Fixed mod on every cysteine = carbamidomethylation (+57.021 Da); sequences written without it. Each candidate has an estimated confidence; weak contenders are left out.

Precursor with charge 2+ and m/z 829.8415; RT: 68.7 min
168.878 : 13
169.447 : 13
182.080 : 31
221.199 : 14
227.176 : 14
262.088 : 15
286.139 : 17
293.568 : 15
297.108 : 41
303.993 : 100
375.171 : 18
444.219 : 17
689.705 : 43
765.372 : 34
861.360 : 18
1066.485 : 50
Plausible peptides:
1) TCLLDEEGDETVDY [0.90]
Formula: C68H103N15O31S; Monoisotopic mass: 1657.6665 Da; Precursor error: +1.2 ppm; Matched intensity: 27%; Bonds covered: 5 of 13; Protein's organism: Danio rerio; Stretches of unproven order: T1-C2, L4-E7, G8-V12
Peak annotations: {"182.080": "y1", "297.108": "y2", "262.088": "b2", "375.171": "b3", "861.360": "b7"}

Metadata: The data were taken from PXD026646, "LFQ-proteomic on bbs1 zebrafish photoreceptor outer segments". This one is from Danio rerio. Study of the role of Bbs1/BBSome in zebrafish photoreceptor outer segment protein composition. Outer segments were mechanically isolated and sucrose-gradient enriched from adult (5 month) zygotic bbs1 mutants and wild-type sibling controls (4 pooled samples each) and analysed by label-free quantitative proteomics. Experimental condition: material: photoreceptor outer segments (retina); genotype: wild type sibling; time: adult, 5 months; extract: sucrose gradient enriched outer segments. The protease used was trypsin. These are HCD spectra acquired on Q Exactive HF.